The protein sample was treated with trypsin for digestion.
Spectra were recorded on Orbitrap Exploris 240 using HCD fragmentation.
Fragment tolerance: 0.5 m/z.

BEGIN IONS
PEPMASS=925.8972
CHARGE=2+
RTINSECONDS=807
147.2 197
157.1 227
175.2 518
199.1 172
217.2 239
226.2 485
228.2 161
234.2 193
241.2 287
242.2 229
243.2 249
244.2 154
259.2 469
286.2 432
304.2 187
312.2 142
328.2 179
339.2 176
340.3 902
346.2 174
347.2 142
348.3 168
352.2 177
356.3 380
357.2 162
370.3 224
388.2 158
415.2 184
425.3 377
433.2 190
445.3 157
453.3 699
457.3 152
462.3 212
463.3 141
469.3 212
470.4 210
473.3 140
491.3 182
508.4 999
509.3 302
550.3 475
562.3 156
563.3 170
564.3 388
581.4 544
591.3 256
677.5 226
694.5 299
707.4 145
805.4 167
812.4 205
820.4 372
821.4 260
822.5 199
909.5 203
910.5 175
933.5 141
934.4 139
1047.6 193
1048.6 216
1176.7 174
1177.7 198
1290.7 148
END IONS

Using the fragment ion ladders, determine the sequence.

For precursor m/z 925.8972 and charge 2+: neutral mass 1849.780 Da.

y series, read from the C-terminus, beginning at water plus a proton (19.018):
y2 234.2: +215.2 = a gap that fits K/Q + S, or N + T (order open)
y3 348.3: +114.1 = N
y4 462.3: +114.0 = N
y5 591.3: +129.0 = E
y7 820.4: +229.1 = a gap that fits D + N, or K/Q + T (order open)
y8 933.5: +113.1 = L/I
y9 1047.6: +114.1 = N
y10 1176.7: +129.1 = E
Beyond the last y ion, up to the whole peptide (MH+): 674.1 = a gap (residues unknown)

From a start of one proton (1.007), the b ions read from the N-terminal end:
b2 175.2: +174.2 = a gap that fits A + C, or S + S (order open)
b3 304.2: +129.0 = E
b4 433.2: +129.0 = E
b5 562.3: +129.1 = E

b 562.3 plus y 1176.7 differs from the neutral mass plus two protons by 112.8 = L/I

Result: (174.2 Da)EEELENL(229.1 Da)ENN(215.2 Da), incomplete where a mass is shown. Leu and Ile weigh the same, so both are written L.

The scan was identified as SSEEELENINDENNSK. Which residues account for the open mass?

174.2 Da is SS, whose residues add up to 174.064.
229.1 Da is ND, whose residues add up to 229.070.
215.2 Da is SK, whose residues add up to 215.127.
The peptide's calculated mass is 1849.781 Da.

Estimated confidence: 0.99
Ion assignments: 234.2: y2, 348.3: y3, 462.3: y4, 591.3: y5, 820.4: y7, 933.5: y8, 1047.6: y9, 1176.7: y10, 175.2: b2, 304.2: b3, 433.2: b4, 562.3: b5, 217.2: y2-NH3, 445.3: y4-NH3, 157.1: b2-H2O, 286.2: b3-H2O, 415.2: b4-H2O, 147.2: y1 or a2